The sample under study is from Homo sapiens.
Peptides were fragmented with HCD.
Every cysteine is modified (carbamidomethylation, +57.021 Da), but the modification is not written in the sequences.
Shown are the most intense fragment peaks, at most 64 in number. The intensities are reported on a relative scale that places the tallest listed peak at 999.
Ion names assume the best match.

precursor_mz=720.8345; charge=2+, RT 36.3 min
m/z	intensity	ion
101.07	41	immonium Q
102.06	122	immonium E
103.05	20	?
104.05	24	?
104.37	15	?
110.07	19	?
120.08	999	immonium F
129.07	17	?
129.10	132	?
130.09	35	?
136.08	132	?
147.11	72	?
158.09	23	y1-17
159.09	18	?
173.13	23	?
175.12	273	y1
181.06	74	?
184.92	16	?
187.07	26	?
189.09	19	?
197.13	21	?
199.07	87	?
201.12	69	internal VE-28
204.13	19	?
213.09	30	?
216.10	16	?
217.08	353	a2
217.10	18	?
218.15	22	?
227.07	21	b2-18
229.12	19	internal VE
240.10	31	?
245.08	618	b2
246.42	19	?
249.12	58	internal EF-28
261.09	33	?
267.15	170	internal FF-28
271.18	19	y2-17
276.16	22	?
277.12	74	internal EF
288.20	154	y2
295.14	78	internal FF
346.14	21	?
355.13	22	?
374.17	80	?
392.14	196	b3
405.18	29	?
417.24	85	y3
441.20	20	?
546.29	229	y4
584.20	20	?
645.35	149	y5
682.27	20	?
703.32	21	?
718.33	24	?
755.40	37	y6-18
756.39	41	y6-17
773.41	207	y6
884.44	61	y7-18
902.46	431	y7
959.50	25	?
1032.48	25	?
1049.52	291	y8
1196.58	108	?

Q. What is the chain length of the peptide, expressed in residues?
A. 11 amino acid residues.

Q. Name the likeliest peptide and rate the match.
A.
* DEFFEQVEEIR: 99%

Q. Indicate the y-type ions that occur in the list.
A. y1, y2, y3, y4, y5, y6, y7 and y8.

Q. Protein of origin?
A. Syntaxin-1A (STX1A, Q16623), residues 31 to 41 (shared; other genes: 1).